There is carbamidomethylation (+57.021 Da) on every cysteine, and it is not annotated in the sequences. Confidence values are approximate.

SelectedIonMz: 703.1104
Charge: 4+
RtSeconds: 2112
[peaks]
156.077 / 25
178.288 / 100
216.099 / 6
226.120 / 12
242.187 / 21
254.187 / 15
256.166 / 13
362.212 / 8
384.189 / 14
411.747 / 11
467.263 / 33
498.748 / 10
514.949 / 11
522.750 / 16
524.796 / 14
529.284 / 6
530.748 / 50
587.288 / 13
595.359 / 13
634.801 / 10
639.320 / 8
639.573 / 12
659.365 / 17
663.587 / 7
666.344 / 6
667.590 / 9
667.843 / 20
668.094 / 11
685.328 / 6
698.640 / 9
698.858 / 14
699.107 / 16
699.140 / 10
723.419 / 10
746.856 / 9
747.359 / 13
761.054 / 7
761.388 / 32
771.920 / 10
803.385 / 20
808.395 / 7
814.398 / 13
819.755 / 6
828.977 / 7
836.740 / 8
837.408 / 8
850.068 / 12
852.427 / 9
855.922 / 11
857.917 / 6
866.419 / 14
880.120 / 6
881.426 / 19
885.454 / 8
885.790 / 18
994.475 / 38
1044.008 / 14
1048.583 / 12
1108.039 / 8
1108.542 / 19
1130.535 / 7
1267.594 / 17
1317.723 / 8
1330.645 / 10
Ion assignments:
- 156.077: y1
- 256.166: b3
- 362.212: y6^2+
- 411.747: y7^2+
- 467.263: y4
- 514.949: y14^3+
- 524.796: y9^2+
- 529.284: b5
- 595.359: y5
- 639.320: y22^4+
- 639.573: y22^4+ M+1
- 659.365: y12^2+
- 666.344: b6
- 667.590: y23^4+
- 667.843: y23^4+ M+1
- 668.094: y23^4+ M+2
- 698.858: precursor-NH3^4+
- 699.107: precursor-NH3^4+ M+1
- 723.419: y6
- 746.856: b13^2+
- 747.359: b13^2+ M+1
- 761.054: y20^3+
- 771.920: y14^2+
- 814.398: y21^3+
- 881.426: b16^2+
- 885.454: b24^3+
- 885.790: b24^3+ M+1
- 994.475: b18^2+
- 1044.008: b19^2+
- 1048.583: y9
- 1108.039: b20^2+
- 1108.542: b20^2+ M+1
- 1130.535: b10
- 1267.594: b11
- 1317.723: y12
Plausible peptides: {"AALLCHDTFTHPQPTAPEVQKPTLH": "very strong, 99%"}
Modified residues: only the fixed ones
Formula: C125H193N35O37S
Mass error: +3.8 ppm
Protein: UPF0149 protein YgfB (ygfB, P0A8C6)
Residues: 168-192
Protein's organism: Escherichia coli
Termini: one end was not made by the enzyme
Residues whose order the peaks leave open: D7-T10, P12-Q13, P14-A16, P17-E18, P22-L24

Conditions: Biological source: Escherichia coli. The protein sample was treated with trypsin for digestion. Precursors were fragmented using HCD; instrument: Orbitrap Fusion Lumos.